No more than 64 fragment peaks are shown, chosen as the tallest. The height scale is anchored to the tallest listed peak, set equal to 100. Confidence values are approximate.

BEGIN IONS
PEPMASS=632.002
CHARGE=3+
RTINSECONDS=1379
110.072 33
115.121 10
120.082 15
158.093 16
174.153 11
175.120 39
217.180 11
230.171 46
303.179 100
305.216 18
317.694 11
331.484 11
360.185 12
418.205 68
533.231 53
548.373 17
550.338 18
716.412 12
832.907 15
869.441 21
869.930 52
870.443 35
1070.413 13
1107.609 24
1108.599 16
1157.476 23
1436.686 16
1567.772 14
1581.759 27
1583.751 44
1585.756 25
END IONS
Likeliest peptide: [+304.2071]-K[+304.2071]SSTSFDDDAGR
Match probability: 99%
Calculated monoisotopic mass: 1892.9725 Da
Bonds covered: 6 of 11
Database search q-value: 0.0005
Protein: Protein piccolo (Pclo, Q9QYX7)
Position in protein: 1549-1560
Neutral mass: 1892.984 Da
Matched peaks:
* 175.120 = y1
* 303.179 = y3
* 418.205 = y4
* 533.231 = y5
* 1157.476 = y11
* 550.338 = b5++
* 158.093 = y1-NH3
* 120.082 = imm F
* 305.216 = cleaved tag

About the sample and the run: The sample analysed here came from Mus musculus. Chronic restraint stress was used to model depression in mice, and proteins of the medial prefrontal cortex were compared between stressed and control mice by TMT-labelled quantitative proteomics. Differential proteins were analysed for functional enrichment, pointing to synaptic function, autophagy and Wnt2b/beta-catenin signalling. enzyme=trypsin. Measurements were performed with Orbitrap Fusion Lumos as the instrument.